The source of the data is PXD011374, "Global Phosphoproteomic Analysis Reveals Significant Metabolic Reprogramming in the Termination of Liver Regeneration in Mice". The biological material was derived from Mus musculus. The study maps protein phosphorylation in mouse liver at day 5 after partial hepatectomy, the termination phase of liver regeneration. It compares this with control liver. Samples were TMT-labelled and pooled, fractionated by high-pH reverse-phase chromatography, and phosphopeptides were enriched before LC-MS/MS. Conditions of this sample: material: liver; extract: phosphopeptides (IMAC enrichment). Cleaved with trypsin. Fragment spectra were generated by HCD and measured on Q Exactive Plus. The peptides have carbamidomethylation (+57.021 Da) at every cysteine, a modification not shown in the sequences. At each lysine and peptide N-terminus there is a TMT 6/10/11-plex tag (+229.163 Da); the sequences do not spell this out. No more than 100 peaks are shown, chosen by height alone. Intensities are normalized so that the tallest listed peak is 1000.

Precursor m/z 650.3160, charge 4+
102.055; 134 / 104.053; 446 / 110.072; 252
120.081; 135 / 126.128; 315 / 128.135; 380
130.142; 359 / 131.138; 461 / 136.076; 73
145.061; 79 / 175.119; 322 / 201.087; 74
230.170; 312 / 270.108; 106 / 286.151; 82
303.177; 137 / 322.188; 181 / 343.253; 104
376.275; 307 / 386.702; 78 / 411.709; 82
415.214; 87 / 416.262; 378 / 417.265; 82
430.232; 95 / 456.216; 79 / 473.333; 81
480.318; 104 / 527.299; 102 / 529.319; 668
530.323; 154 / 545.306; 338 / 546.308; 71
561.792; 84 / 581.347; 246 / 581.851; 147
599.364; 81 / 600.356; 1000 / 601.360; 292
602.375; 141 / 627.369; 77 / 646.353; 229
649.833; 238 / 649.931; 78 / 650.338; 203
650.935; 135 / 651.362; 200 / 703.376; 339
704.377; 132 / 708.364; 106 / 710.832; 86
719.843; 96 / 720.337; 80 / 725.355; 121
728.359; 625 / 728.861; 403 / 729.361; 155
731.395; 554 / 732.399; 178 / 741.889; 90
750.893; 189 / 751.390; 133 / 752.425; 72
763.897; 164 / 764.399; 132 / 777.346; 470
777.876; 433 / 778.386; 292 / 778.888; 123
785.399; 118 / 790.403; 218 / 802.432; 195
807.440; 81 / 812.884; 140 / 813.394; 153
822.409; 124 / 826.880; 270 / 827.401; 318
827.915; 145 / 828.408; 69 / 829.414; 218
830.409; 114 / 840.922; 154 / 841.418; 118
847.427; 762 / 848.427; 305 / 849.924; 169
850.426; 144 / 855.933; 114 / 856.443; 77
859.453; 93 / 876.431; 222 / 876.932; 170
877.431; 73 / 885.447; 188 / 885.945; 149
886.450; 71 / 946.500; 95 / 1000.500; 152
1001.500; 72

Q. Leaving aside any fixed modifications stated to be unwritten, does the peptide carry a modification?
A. Yes; phosphorylation on S8.

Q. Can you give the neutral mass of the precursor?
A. Taking the proton mass 1.00728 off the m/z and then multiplying by 4 gives 2597.235 Da.

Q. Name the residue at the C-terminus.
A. R, that is, arginine.

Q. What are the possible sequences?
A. LADAMAES[Phospho]PSRDVVGSGTELQR
Match probability: 90%
Not ruled out: LADAMAESPS[Phospho]RDVVGSGTELQR - 5%

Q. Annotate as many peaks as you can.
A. 175.119 [y1] | 303.177 [y2] | 416.262 [y3] | 545.306 [y4] | 646.353 [y5] | 703.376 [y6] | 790.403 [y7] | 847.427 [y8] | 946.500 [y9] | 750.893 [y14(2+)] | 343.253 [b1] | 529.319 [b3] | 600.356 [b4] | 731.395 [b5] | 802.432 [b6] | 719.843 [b11(2+)] | 777.346 [b12(2+)] | 826.880 [b13(2+)] | 286.151 [y2-NH3] | 527.299 [y4-H2O] | 386.702 [y7-H2O(2+)] | 829.414 [y8-H2O] | 415.214 [y8-H2O(2+)] | 741.889 [y14-H2O(2+)] | 785.399 [y15-H3PO4(2+)] | 849.924 [y16-H3PO4(2+)] | 885.447 [y17-H3PO4(2+)] | 1000.500 [b8-H3PO4] | 710.832 [b11-H2O(2+)] | 728.359 [b12-H3PO4(2+)] | 855.933 [b15-H3PO4(2+)] | 145.061 [int(GS)] | 201.087 [int(AE)] | 102.055 [imm E] | 104.053 [imm M] | 230.170 [tag ion] | 126.128 [reporter] | 128.135 [reporter] | 130.142 [reporter] | 131.138 [reporter] | 417.265 [y3+i] | 530.323 [b3+i] | 546.308 [y4+i] | 601.360 [b4+i] | 704.377 [y6+i] | 728.861 [b12-H3PO4(2+)+i] | 729.361 [b12-H3PO4(2+)+2i] | 732.399 [b5+i] | 751.390 [y14(2+)+i] | 848.427 [y8+i] | 850.426 [y16-H3PO4(2+)+i] | 885.945 [y17-H3PO4(2+)+i] | 886.450 [y17-H3PO4(2+)+2i] | 1001.500 [b8-H3PO4+i]

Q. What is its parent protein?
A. BCAS3 microtubule associated cell migration factor (Bcas3, Q8CCN5), residues 862 to 883.

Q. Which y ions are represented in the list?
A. y1, y2, y3, y4, y5, y6, y7, y8, y9 and y14.